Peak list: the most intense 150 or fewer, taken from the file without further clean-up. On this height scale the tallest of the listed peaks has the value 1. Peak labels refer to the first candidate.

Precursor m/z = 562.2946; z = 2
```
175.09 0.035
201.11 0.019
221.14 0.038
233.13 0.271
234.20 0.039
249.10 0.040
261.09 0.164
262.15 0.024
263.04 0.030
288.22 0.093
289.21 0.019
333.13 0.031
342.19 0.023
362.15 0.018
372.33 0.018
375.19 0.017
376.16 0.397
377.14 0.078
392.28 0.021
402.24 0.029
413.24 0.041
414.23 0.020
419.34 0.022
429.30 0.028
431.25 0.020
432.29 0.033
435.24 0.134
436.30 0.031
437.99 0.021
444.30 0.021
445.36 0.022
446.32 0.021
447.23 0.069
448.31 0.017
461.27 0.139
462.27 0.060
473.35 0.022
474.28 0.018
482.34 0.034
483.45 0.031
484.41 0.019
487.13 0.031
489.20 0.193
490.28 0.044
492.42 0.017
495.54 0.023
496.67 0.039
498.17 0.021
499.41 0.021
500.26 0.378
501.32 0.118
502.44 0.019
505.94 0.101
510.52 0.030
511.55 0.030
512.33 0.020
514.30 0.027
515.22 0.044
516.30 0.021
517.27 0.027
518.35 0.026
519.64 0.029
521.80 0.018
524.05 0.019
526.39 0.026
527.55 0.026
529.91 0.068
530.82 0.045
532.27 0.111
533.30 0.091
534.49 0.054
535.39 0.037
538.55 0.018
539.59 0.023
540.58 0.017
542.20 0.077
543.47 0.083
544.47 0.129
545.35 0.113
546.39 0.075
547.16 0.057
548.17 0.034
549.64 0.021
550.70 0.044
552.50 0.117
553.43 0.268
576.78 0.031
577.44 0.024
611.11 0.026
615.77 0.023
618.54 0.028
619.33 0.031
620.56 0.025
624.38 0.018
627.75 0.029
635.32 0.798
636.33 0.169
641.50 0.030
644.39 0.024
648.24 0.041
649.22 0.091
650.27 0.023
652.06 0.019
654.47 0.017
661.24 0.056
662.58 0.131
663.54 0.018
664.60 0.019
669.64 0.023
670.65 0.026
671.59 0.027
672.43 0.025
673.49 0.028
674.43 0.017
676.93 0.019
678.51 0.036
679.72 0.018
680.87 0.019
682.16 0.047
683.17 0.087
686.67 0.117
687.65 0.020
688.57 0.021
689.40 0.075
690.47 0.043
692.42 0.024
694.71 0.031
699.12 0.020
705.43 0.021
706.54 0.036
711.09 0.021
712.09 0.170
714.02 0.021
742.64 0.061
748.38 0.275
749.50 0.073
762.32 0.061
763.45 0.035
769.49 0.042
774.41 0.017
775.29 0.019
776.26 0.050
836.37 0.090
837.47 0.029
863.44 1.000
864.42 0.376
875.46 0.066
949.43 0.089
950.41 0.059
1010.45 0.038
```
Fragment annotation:
175.09 y1
288.22 y2
435.24 y3
635.32 y5
748.38 y6
863.44 y7
1010.45 y8
505.94 y8^2
261.09 b2
376.16 b3
489.20 b4
689.40 b6
836.37 b7
949.43 b8
233.13 a2
461.27 a4
532.27 a5
553.43 precursor-H2O^2
377.14 b3+i
436.30 y3+i
490.28 b4+i
636.33 y5+i
690.47 b6+i
749.50 y6+i
837.47 b7+i
864.42 y7+i
950.41 b8+i
Leading candidate: LFDLAEM(ox)IR
Conf.: very high
Runners-up: nothing close
Formula: C50H82N12O15S; Theoretical neutral mass: 1122.5743 Da; Share of listed intensity explained: 51%; Bonds covered: 7 of 8

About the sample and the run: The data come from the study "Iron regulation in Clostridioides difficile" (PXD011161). Sample origin: Clostridioides difficile 050-P50-2011. enzyme=trypsin. Acquisition details: instrument LTQ Orbitrap Elite, fragmentation CID. The fragment scans are low resolution (about ±0.5 m/z).